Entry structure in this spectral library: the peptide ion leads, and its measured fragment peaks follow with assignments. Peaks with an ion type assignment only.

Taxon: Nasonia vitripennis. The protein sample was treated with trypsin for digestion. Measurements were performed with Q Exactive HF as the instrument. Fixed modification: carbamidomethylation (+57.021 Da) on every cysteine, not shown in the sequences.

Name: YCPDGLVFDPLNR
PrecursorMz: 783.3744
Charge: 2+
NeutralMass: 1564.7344
mz: [120.081, 133.043, 136.075, 171.112, 175.119, 185.092, 213.087, 270.108, 289.160, 296.105, 324.100, 383.191, 482.263, 499.297, 614.326, 621.826, 701.839, 761.393, 860.461, 973.546, 1030.567, 1145.595, 1224.624, 1225.626, 1242.645]
intensity: [12, 3, 57, 3, 8, 4, 8, 11, 3, 12, 31, 19, 13, 100, 11, 15, 2, 37, 32, 5, 23, 9, 2, 3, 73]
ann: ["F immonium", "C(cam) immonium", "Y immonium", "int. GL", "y1", "int. PD-CO", "int. PD", "int. PDG", "y2", "a2", "b2", "int. PDGL", "int. PDGLV", "y4", "y5", "y11^2", "y12^2", "y6", "y7", "y8", "y9", "y10", "y11-H2O", "y11-NH3", "y11"]
Confidence in the match: 0.99

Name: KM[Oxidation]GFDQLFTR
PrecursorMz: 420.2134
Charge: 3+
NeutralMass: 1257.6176
mz: [101.071, 120.081, 158.092, 175.118, 212.139, 249.124, 259.138, 276.166, 298.129, 423.234, 531.253, 536.321, 595.258, 647.345, 659.315, 723.313]
intensity: [16, 96, 10, 46, 5, 3, 5, 31, 4, 100, 4, 28, 15, 8, 4, 16]
ann: ["Q immonium", "F immonium", "y1-NH3", "y1", "b2-CH4SO", "int. FT", "y2-NH3", "y2", "b5^2", "y3", "b5-CH4SO", "y4", "b5", "y5-NH3", "b6-CH4SO", "b6"]
Confidence in the match: 0.99